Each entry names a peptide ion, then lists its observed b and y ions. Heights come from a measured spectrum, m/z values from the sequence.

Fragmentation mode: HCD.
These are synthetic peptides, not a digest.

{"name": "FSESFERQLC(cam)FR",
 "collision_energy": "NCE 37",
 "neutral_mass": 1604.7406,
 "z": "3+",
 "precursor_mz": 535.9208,
 "MZ": [175.119,235.108,322.187,440.235,482.218,504.756,578.290,595.302,621.806,686.327,723.361,729.843],
 "y": [27,22,17,15,10,4,16,9,41,50,16,100],
 "label": ["y1","b2","y2","y6²⁺","y3","y7²⁺","y8²⁺","y4","y9²⁺","y10²⁺","y5","y11²⁺"]}

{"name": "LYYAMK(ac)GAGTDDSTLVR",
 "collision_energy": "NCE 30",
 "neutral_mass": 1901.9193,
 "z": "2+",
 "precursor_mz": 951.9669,
 "MZ": [175.119,277.155,440.218,511.255,575.351,690.378,696.843,805.405,895.425,906.453,963.474,1034.511,1091.533,1261.638,1392.679,1463.716],
 "y": [6,21,14,6,19,5,4,4,4,4,35,21,100,35,16,12],
 "label": ["y1","b2","b3","b4","y5","y6","y13²⁺","y7","y16²⁺","y8","y9","y10","y11","y12","y13","y14"]}

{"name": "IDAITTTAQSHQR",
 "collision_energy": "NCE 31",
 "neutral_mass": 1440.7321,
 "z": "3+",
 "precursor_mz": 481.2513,
 "MZ": [175.119,229.118,300.155,303.178,363.686,413.239,414.210,440.236,464.733,514.287,515.257,527.268,571.799,607.318,615.335,655.327,664.831,726.364,827.412,928.460,1029.507],
 "y": [35,80,59,21,7,2,31,18,31,2,100,39,22,30,6,33,29,37,50,34,42],
 "label": ["y1","b2","b3","y2","y6²⁺","b4","y7²⁺","y3","y8²⁺","b5","y9²⁺","y4","y10²⁺","y11²⁺","b6","y5","y12²⁺","y6","y7","y8","y9"]}